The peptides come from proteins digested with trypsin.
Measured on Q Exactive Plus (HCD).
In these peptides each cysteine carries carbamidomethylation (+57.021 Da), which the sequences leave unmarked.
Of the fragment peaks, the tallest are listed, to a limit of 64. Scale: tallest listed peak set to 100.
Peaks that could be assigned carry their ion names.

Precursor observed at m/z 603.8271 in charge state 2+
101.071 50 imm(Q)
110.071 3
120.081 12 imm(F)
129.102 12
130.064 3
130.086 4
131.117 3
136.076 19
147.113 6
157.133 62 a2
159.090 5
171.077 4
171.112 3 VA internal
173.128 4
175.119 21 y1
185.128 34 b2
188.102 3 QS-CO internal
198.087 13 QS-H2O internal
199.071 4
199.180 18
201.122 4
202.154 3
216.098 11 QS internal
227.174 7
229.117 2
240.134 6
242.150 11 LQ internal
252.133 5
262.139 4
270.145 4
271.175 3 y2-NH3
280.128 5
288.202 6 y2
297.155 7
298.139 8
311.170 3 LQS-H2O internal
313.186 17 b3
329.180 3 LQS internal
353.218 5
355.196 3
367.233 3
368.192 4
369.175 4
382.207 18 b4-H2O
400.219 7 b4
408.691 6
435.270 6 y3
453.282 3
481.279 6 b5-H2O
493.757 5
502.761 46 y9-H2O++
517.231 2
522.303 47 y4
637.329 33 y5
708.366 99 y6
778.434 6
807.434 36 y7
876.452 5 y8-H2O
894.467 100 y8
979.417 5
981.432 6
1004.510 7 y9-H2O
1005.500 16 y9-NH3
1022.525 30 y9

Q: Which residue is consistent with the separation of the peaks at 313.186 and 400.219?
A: The step is 87.033; serine (S) has residue mass 87.032 and matches it.

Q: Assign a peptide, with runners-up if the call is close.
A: {"ALQSVADSFLR": "confident, 99%"}

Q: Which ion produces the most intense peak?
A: That's y8 at m/z 894.467, in other words the last 8 residues (SVADSFLR), charge 1+.

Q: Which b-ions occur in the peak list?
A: b2, b3 and b4.

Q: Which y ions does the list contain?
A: y1, y2, y3, y4, y5, y6, y7, y8 and y9.